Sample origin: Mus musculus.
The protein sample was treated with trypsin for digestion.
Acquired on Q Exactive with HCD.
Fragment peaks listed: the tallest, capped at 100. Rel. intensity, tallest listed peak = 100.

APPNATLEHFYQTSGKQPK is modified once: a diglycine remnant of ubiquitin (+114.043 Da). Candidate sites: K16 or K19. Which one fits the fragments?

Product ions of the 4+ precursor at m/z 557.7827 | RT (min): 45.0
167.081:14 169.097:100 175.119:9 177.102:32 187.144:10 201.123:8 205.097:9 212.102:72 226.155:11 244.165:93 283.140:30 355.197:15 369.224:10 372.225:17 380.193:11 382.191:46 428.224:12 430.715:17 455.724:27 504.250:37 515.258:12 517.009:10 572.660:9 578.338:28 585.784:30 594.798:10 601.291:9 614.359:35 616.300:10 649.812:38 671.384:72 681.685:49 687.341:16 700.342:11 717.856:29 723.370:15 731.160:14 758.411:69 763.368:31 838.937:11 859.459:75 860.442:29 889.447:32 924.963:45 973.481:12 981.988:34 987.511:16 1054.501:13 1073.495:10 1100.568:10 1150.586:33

The site of modification is K16; the peptide is APPNATLEHFYQTSGK(gg)QPK. It is K16, and not K19, that fits y2 at 244.165 and y3 at 372.225.

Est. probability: 99%
Labelled peaks: 244.165 = y2 | 372.225 = y3 | 614.359 = y4 | 671.384 = y5 | 758.411 = y6 | 859.459 = y7 | 987.511 = y8 | 1150.586 = y9 | 717.856 = y11(2+) | 838.937 = y13(2+) | 889.447 = y14(2+) | 924.963 = y15(2+) | 981.988 = y16(2+) | 687.341 = y17(3+) | 169.097 = b2 | 380.193 = b4 | 226.155 = y2-18 | 355.197 = y3-17 | 973.481 = y16-17(2+) | 212.102 = internal PN | 283.140 = internal PNA | 428.224 = internal GK(gg)Q | 515.258 = internal SGK(gg)Q